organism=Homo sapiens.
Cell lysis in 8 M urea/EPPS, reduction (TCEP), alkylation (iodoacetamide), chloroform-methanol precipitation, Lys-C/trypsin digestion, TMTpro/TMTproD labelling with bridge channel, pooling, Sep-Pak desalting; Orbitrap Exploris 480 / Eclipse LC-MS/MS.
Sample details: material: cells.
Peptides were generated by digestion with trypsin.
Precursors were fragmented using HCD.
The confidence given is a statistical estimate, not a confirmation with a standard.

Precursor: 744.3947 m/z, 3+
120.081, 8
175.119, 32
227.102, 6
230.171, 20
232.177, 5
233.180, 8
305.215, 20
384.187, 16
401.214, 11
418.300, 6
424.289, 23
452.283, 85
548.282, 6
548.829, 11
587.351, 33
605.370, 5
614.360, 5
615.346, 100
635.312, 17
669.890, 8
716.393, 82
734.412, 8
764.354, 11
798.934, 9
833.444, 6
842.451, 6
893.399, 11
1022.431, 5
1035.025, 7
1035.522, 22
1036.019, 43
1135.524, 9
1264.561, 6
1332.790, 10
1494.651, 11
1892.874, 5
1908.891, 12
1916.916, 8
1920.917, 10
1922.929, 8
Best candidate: (tmtpro)-K(tmtpro)TEELEEESFPER
Est. probability: 99%
Modified residues: a TMTpro tag on the N-terminus and a TMTpro tag on K1 | Molecular formula: C85[13C]14H157N19[15N]4O34 | Theoretical neutral mass: 2230.1614 Da | Mass error: +0.4 ppm | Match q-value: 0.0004 | Organism: Homo sapiens | Order taken from the database: T2-E3, P11-E12
Peaks accounted for: 120.081 F immonium, 175.119 y1, 305.215 cleaved tag, 384.187 y3-NH3, 401.214 y3, 548.282 y4, 548.829 b4++, 605.370 b5++, 635.312 y5, 669.890 b6++, 734.412 b7++, 764.354 y6, 798.934 b8++, 833.444 b9-H2O++, 842.451 b9++, 893.399 y7, 1135.524 y9, 1264.561 y10, 1494.651 y12